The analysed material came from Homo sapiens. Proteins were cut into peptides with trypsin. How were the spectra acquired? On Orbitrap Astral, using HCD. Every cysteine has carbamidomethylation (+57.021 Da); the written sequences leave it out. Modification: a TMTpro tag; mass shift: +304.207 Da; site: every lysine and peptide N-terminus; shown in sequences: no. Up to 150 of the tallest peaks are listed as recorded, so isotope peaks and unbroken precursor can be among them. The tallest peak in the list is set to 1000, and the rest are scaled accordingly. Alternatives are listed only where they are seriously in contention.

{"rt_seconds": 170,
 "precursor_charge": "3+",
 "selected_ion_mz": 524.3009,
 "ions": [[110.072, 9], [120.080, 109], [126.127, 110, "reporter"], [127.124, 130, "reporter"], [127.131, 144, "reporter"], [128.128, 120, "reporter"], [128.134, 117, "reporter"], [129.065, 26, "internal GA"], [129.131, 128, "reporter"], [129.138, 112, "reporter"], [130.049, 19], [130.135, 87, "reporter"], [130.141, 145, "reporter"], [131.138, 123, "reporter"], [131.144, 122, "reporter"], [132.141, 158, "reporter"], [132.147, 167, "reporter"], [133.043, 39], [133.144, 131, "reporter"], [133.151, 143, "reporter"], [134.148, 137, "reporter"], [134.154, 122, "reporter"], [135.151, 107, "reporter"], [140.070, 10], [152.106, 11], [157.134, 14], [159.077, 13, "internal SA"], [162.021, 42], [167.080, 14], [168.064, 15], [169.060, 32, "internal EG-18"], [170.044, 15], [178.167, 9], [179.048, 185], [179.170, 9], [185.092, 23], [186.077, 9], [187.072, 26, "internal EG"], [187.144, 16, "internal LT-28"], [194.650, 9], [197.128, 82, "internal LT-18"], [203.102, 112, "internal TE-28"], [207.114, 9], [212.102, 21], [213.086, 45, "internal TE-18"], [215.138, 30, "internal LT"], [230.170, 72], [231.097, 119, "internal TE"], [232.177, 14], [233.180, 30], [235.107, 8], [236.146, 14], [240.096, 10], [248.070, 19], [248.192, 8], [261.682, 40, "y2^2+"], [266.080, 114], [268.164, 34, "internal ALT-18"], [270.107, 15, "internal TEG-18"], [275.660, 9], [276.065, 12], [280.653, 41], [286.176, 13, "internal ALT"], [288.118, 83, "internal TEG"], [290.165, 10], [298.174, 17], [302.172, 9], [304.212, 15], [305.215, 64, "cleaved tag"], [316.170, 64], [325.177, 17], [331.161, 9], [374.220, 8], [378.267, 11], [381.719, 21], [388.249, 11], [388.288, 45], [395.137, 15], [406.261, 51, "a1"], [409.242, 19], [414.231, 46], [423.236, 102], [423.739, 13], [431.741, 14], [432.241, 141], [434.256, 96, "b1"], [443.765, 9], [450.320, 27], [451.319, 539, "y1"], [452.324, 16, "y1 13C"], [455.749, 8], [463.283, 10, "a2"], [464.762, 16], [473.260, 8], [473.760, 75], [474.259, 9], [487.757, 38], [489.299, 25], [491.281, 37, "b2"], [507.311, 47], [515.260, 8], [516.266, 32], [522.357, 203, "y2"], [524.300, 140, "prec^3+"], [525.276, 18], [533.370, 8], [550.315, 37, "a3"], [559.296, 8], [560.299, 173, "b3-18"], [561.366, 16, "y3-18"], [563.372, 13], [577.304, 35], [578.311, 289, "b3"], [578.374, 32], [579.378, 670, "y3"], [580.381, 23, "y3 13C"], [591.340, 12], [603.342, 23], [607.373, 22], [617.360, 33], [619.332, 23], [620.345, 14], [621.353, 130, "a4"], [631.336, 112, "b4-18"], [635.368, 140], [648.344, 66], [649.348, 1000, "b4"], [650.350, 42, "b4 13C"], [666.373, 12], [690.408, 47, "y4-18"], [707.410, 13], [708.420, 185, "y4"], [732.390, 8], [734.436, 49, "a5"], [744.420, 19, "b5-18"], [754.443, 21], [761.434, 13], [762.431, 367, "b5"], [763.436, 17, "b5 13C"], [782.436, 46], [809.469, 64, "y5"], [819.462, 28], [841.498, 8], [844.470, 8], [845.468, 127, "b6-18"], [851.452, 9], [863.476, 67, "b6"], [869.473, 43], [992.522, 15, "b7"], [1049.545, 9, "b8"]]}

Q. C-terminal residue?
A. Lysine, symbol K.

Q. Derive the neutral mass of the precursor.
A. The m/z less the proton mass (1.00728), all multiplied by 3, is 1569.881 Da.

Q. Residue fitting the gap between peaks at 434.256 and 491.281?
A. The gap is 57.025, which matches glycine (G), residue mass 57.021.

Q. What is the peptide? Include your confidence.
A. EGSALTEGAK - 0.99